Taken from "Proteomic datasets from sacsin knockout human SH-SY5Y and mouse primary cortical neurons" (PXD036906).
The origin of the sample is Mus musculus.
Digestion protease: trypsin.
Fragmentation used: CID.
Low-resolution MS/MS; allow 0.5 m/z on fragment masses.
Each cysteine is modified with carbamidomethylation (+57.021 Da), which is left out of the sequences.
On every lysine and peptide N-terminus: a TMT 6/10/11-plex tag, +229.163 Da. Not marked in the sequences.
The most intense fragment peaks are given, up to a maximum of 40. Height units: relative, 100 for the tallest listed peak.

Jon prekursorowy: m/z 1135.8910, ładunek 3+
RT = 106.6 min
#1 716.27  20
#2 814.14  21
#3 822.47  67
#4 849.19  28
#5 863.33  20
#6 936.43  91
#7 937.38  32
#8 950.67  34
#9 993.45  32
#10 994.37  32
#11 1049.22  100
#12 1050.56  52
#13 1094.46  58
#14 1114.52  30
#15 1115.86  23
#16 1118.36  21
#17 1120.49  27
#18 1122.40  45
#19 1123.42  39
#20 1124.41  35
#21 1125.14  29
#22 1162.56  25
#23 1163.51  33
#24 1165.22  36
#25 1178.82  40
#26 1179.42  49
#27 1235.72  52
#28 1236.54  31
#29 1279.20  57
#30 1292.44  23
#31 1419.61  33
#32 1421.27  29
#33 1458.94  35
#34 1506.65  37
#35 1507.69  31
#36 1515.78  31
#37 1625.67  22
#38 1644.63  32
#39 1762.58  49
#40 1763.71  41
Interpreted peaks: [(849.19, "y5"), (936.43, "y6 +S"), (1162.56, "y8 +LL"), (1419.61, "y10 +QE"), (1506.65, "y11 +S"), (822.47, "y12 2+ +H"), (993.45, "y15 2+ +EIV"), (716.27, "b4"), (863.33, "b5 +F"), (1163.51, "b8 +GEN"), (1292.44, "b9 +E"), (1421.27, "b10 +E"), (1762.58, "b13 +EIV"), (950.67, "b14 2+ +H"), (1235.72, "b19 2+"), (1279.20, "b20 2+ +S"), (1458.94, "b23 2+ +TEE"), (1515.78, "b24 2+ +N"), (1625.67, "y12-H2O"), (814.14, "y12-NH3 2+"), (1122.40, "b17 2+ or y17 2+"), (1178.82, "y18 2+ or b18 2+"), (937.38, "y6 13C"), (1507.69, "y11 13C"), (1763.71, "b13 13C")]
Possible peptides:
1. DLEEFGENEEEIVHSQELLSTEENK	confident, 99%
PTMs: only the fixed ones
Chemical formula: C140[13C]8H231N33[15N]2O56
Explained intensity: 61%
Bonds covered: 13 of 24
Protein match: SAFB-like transcription modulator (Sltm, Q8CH25)
Species: Mus musculus
Precursor neutral mass: 3404.651 Da